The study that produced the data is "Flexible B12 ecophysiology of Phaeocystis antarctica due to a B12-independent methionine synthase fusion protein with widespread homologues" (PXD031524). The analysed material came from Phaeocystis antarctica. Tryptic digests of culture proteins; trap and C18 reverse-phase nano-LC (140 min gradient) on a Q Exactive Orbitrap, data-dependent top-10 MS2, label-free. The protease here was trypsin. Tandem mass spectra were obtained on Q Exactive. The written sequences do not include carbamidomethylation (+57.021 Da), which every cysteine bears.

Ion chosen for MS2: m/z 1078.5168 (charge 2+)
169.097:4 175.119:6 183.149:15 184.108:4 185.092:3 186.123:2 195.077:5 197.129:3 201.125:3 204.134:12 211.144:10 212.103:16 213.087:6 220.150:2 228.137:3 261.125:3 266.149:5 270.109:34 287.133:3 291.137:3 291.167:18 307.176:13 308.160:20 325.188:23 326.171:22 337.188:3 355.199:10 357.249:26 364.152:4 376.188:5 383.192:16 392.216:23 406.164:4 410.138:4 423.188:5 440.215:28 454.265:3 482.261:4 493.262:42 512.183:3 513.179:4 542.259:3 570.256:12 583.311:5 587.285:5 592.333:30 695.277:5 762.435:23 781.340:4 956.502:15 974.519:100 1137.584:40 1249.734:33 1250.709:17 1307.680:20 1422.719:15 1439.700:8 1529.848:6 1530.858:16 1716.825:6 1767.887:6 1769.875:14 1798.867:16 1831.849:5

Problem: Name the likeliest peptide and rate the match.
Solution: NPLDFM[Oxidation]DGLYPDGIVTTSGK
Confidence in the match: very strong, 99%
Also possible: none in contention

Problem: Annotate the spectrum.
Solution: 204.134 [y2+], 291.167 [y3+], 392.216 [y4+], 493.262 [y5+], 592.333 [y6+], 762.435 [y8+], 974.519 [y10+], 1137.584 [y11+], 1307.680 [y13+], 1422.719 [y14+], 1716.825 [y16+], 1831.849 [y17+], 212.103 [b2+], 325.188 [b3+], 440.215 [b4+], 587.285 [b5+], 186.123 [y2-H2O+], 956.502 [y10-H2O+], 195.077 [b2-NH3+], 307.176 [b3-H2O+], 308.160 [b3-NH3+], 423.188 [b4-NH3+], 570.256 [b5-NH3+], 184.108 [a2+], 183.149 [internal PL-CO], 185.092 [internal PD-CO], 201.125 [internal VT], 211.144 [internal PL], 213.087 [internal PD], 261.125 [internal YP], 270.109 [internal PDG], 326.171 [internal PLD], 376.188 [internal LDF], 383.192 [internal PDGI], 410.138 [internal DFM[Oxidation]], 482.261 [internal PDGIV], 583.311 [internal PDGIVT]

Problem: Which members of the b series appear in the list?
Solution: b2, b3, b4 and b5.